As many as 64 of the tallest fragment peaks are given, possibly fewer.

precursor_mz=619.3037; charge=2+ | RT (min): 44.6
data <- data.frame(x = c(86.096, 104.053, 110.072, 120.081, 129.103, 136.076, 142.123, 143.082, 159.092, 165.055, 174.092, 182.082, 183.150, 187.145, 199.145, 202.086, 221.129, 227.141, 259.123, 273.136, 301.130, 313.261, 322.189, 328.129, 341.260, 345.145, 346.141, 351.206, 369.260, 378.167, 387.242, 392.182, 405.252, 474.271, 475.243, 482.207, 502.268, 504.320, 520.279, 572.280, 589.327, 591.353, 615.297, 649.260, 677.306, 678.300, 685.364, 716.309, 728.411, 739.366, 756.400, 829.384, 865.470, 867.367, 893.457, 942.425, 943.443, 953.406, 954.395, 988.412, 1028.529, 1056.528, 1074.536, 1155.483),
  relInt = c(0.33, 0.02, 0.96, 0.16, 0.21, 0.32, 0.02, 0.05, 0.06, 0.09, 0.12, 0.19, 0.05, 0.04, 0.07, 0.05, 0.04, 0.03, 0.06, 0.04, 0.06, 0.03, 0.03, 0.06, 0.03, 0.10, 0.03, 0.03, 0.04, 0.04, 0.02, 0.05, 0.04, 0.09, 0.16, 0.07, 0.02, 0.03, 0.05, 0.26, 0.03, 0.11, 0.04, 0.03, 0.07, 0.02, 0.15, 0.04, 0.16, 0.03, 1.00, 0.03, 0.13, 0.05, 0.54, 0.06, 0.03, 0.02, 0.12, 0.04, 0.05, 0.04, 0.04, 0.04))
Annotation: 182.082 -> y(1), 345.145 -> y(2), 482.207 -> y(3), 572.280 -> b(6), 685.364 -> b(7), 756.400 -> b(8), 893.457 -> b(9), 1056.528 -> b(10), 728.411 -> a(8), 865.470 -> a(9), 1028.529 -> a(10), 273.136 -> int(HY-CO), 301.130 -> int(HY), 322.189 -> int(IAH), 86.096 -> immonium L/I, 110.072 -> immonium H, 136.076 -> immonium Y
Top hit: RATAGDIAHYY - 0.99
Chemical formula: C55H80N16O17; Mass error: +3.3 ppm; Intensity explained: 63%; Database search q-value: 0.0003; From protein: Oxidative stress-induced growth inhibitor 1 (OSGIN1, Q9UJX0); Protein positions: 169-179; Protein's organism: Homo sapiens; Observed mass: 1236.593 Da

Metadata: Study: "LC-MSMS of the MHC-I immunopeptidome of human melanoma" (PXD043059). Species: Homo sapiens. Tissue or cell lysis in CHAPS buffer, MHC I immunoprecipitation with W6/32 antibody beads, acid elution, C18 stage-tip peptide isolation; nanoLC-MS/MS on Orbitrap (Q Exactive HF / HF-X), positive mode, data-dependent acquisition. The sample: extract: MHC class I immunoprecipitated peptides. Digestion enzyme: none used.